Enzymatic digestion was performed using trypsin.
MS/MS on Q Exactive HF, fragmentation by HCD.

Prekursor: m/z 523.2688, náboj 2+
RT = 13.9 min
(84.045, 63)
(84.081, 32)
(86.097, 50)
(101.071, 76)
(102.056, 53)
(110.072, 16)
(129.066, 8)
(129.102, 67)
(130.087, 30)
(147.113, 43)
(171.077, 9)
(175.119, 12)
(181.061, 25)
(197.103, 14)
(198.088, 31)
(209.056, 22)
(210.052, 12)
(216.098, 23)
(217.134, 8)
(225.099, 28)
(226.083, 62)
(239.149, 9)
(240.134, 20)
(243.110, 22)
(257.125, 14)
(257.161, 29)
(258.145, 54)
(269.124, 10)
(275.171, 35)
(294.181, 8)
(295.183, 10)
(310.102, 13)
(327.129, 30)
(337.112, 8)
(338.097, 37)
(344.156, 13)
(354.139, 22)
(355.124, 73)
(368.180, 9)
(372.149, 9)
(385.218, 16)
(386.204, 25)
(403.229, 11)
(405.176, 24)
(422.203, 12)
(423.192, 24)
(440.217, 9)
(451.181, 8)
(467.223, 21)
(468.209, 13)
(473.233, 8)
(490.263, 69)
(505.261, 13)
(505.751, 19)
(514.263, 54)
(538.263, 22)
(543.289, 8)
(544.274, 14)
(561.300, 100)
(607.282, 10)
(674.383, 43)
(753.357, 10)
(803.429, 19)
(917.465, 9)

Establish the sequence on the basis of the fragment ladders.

In neutral form, the 2+ precursor at m/z 523.2688 has a mass of 1044.523 Da.

y series, C-terminal end first, starting from the mass of water plus a proton (19.018):
y1 147.113: +128.095 = K
y2 275.171: +128.058 = Q
y3 403.229: +128.058 = Q
y4 490.263: +87.034 = S
y5 561.300: +71.037 = A
y6 674.383: +113.083 = L/I
y7 803.429: +129.046 = E
y8 917.465: +114.036 = N
Last y ion to whole peptide (MH+): 128.07 = Q

b series (read from the N-terminus; start 1.007, a proton):
b2 243.110: +242.103 = possibly N + Q (order not shown)
b3 372.149: +129.039 = E

QNELASQQK matches; calculated mass 1044.520 Da. The steps do not tell L from I, so the letters chosen there are not shown by the ladders.

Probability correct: 99%
Peak labels: Imm-E-H2O at 84.045 | Imm-K-NH3 at 84.081 | Imm-L/I at 86.097 | a1+ at 101.071 | Imm-E at 102.056 | y1-H2O+ at 129.102 | y1-NH3+ at 130.087 | y1+ at 147.113 | internal SQ-H2O at 198.088 | internal SQ at 216.098 | b2-H2O+ at 225.099 | b2-NH3+ at 226.083 | b2+ at 243.110 | internal QQ at 257.125 | y2-H2O+ at 257.161 | y2-NH3+ at 258.145 | y2+ at 275.171 | a3+ at 344.156 | b3-H2O+ at 354.139 | b3-NH3+ at 355.124 | b3+ at 372.149 | y3-H2O+ at 385.218 | y3-NH3+ at 386.204 | y3+ at 403.229 | b4-H2O+ at 467.223 | b4-NH3+ at 468.209 | y4-NH3+ at 473.233 | y4+ at 490.263 | p-H2O++ at 514.263 | b5-H2O+ at 538.263 | y5-H2O+ at 543.289 | y5-NH3+ at 544.274 | y5+ at 561.300 | y6+ at 674.383 | b7-H2O+ at 753.357 | y7+ at 803.429 | y8+ at 917.465